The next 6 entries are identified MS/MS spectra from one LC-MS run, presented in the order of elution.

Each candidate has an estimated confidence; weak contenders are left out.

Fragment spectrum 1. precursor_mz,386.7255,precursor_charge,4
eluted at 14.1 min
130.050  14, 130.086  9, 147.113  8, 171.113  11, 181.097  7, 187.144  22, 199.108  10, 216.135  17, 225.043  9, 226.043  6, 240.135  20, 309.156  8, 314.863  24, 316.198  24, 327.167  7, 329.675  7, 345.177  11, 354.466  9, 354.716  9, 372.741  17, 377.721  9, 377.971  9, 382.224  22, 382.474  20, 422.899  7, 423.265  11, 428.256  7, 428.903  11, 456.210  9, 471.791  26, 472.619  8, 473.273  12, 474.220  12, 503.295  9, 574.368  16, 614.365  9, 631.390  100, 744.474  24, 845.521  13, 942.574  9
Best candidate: [Acetyl]-SSKEKPTLGGTRIK, probability 99%
Ions assigned:
130.050,b1
130.086,y1-NH3
147.113,y1
171.113,internal-LG
181.097,internal-PT-H2O
199.108,internal-PT
216.135,internal-SK
314.863,y9+++
316.198,y6++
327.167,b3-H2O
345.177,b3
354.466,y13++++
354.716,y13++++ isotope
372.741,y7++
382.224,p-H2O++++
382.474,p-NH3++++
423.265,y8++
428.903,b12+++
456.210,b4-H2O
471.791,y9++
473.273,internal-SKEK
474.220,b4
574.368,y5
614.365,y6-NH3
631.390,y6
744.474,y7
845.521,y8
942.574,y9

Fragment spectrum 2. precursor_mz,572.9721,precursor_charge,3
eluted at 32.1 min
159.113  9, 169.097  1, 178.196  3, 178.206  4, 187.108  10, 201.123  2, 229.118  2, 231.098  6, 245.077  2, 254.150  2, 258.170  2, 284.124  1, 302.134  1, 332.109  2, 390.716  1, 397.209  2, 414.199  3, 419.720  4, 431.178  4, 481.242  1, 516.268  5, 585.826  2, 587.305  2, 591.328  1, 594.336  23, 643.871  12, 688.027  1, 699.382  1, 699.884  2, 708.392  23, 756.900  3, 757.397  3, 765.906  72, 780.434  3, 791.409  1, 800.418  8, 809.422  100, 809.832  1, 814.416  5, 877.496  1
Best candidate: VSDEVPRGPPIRPPNS, probability 99%
Ions assigned:
159.113,a2
169.097,b2-H2O
187.108,b2
201.123,internal-EV-CO
229.118,internal-EV
245.077,internal-DE
284.124,b3-H2O
302.134,b3
332.109,internal-SDE
414.199,y4
431.178,b4
585.826,y11-NH3++
594.336,y11++
643.871,y12++
699.382,y13-H2O++
699.884,y13-NH3++
708.392,y13++
756.900,y14-H2O++
757.397,y14-NH3++
765.906,y14++
780.434,y7
800.418,y15-H2O++
809.422,y15++
877.496,y8

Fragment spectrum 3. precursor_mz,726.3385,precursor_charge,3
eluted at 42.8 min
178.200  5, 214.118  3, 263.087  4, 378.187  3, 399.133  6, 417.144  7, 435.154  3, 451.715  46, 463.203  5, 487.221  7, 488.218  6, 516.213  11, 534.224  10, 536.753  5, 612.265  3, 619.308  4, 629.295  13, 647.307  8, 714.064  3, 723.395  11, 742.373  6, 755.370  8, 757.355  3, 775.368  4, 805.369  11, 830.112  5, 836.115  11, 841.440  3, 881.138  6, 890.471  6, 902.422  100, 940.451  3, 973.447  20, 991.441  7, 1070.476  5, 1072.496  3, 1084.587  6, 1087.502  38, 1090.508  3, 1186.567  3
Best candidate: EASM[Oxidation]VIQDTVNAPGERISDE, probability 99%
Ions assigned:
214.118,internal-VN
263.087,y2
417.144,b4-H2O
435.154,b4
451.715,y8++
463.203,y4
516.213,b5-H2O
534.224,b5
619.308,y5
629.295,b6-H2O
647.307,b6
757.355,b7-H2O
775.368,b7
805.369,y7
902.422,y8
991.441,b9
1070.476,y10-NH3
1072.496,b10-H2O
1087.502,y10
1090.508,b10
1186.567,y11

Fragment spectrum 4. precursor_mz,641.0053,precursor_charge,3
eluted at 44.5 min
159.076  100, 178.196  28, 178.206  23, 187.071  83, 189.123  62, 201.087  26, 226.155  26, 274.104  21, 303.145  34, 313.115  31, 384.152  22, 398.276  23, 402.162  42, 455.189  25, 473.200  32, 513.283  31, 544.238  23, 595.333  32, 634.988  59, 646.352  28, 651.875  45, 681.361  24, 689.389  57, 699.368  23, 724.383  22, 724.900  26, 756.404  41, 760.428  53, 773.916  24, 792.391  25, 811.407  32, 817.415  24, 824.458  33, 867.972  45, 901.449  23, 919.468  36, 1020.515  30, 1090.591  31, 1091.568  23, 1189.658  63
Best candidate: DASGAAAPKSGSSTFKVAVLG, probability 90%
Ions assigned:
159.076,a2
187.071,b2
189.123,y2
226.155,internal-PK
274.104,b3
313.115,b4-H2O
384.152,b5-H2O
398.276,internal-KVAV
402.162,b5
455.189,b6-H2O
473.200,b6
544.238,b7
689.389,y14++
760.428,y16++
817.415,b18++
824.458,y18++
867.972,y19++

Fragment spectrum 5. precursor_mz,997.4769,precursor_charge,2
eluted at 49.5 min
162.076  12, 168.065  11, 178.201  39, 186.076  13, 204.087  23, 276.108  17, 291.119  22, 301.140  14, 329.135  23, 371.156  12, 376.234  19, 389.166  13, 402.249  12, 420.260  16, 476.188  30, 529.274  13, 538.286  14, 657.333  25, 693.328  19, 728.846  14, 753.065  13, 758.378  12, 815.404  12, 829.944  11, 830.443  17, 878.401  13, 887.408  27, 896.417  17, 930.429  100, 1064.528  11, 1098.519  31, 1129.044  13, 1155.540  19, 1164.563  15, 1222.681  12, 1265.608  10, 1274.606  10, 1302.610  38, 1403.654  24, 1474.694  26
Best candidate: RDSGLQTGDPAGFTATDTLA, probability 99%
Ions assigned:
371.156,internal-TGDP
389.166,internal-TATD
529.274,b5
657.333,b6
693.328,b14-H2O++
728.846,b15-H2O++
758.378,b7
815.404,b8
887.408,b18-H2O++
896.417,b18++
930.429,b9
1064.528,y11
1098.519,b11
1155.540,b12
1274.606,a13
1302.610,b13
1403.654,b14
1474.694,b15

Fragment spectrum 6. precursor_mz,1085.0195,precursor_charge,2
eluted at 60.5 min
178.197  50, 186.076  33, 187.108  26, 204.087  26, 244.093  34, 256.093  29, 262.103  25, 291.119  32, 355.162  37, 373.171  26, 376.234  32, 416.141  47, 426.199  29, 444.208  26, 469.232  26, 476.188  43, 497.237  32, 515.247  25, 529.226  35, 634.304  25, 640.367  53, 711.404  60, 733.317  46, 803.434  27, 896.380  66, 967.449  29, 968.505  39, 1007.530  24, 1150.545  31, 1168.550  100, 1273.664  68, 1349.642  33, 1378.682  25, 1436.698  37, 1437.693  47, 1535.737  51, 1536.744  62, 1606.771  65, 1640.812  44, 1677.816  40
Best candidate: GDDGALGFYPKDISVAAGESVT, probability 90%
Ions assigned:
244.093,internal-DGA
373.171,internal-GESV
416.141,b5
529.226,b6
634.304,y7
640.367,internal-PKDISV
733.317,b8
896.380,b9
967.449,b20-NH3++
1273.664,y13
1349.642,b13
1535.737,b15
1536.744,b15 isotope
1606.771,b16
1640.812,y16
1677.816,b17

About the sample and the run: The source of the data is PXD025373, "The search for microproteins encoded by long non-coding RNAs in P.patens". The biological source of the sample is Physcomitrium patens. The sample: material: gametophore; extract: endogenous peptides. No enzymatic digestion preceded the measurement of these peptides. Instrument: Q Exactive HF (fragmentation by HCD).